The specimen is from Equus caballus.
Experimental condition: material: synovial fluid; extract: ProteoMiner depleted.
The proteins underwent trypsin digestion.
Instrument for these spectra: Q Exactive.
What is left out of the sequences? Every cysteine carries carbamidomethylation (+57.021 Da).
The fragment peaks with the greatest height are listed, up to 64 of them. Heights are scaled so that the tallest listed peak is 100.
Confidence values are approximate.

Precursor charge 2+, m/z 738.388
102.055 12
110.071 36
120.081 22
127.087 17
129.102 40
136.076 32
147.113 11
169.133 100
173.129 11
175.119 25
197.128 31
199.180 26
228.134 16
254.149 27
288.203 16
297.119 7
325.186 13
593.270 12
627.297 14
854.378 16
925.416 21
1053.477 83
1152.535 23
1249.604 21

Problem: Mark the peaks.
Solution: y1 = 175.119, y5 = 593.270, y7 = 854.378, y8 = 925.416, y10 = 1053.477, y11 = 1152.535, y12 = 1249.604, a2 = 199.180, VGA internal = 228.134, PVG internal = 254.149, PVGA internal = 325.186, E immonium = 102.055, F immonium = 120.081

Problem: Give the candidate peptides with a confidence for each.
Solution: ILPVGAANFSEAMR
Assignment confidence: firm
Could also be: nothing close

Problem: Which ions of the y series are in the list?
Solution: y1, y5, y7, y8, y10, y11 and y12.

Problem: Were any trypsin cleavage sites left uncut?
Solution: None.

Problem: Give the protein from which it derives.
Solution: phosphopyruvate hydratase (ENO1, A0A3Q2IEM4), residues 293 to 306; the same sequence is also encoded elsewhere (other genes: 1).